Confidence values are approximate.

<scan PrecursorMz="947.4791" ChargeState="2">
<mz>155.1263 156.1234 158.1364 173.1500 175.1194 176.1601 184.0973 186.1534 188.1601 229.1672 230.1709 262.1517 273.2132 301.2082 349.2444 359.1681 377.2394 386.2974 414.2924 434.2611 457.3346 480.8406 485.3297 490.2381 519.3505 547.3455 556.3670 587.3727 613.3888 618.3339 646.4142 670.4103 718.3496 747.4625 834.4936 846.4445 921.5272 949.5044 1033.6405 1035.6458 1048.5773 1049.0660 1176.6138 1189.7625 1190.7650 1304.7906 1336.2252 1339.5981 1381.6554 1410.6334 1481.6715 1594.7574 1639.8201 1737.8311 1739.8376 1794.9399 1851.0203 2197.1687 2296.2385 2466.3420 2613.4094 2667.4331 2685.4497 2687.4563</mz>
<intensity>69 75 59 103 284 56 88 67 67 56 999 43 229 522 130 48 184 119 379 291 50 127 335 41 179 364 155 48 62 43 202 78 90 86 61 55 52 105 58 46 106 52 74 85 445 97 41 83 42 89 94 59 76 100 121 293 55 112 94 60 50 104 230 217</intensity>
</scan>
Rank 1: [TMT6plex]-ALAAGGYDVEK[Succinyl]NNSR (90%)
Chemical formula: C77[13C]4H129N22[15N]O29; Theoretical neutral mass: 1892.9431 Da; Precursor mass error: +0.3 ppm; Explained intensity: 39%; Backbone bonds with an ion: 10 of 14; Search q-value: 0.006; Protein: Histone H1.5 (H1-5, P16401); Residues: 68-82; Taxon: Homo sapiens; Neutral mass: 1892.944 Da
Annotated peaks: 175.1194 y1 | 262.1517 y2 | 490.2381 y4 | 718.3496 y5 | 301.2082 b1 | 414.2924 b2 | 485.3297 b3 | 556.3670 b4 | 613.3888 b5 | 670.4103 b6 | 1176.6138 b10 | 359.1681 y3-NH3 | 273.2132 a1 | 386.2974 a2 | 457.3346 a3 | 230.1709 whole tag

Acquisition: Sample origin: Homo sapiens. Recorded for this sample: strain: iPSC line with NKX2-1 GFP and SFTPC tdTomato reporters; material: iPSC-derived alveolar epithelial type 2 cells; genotype: doxycycline-inducible KRAS G12D in AAVS1; extract: whole proteome; tmt mix: doxycycline vs vehicle. For digestion, trypsin was used. Measurements were performed with Q Exactive HF-X as the instrument. Charge deconvolution was applied to those fragments whose charge was readable.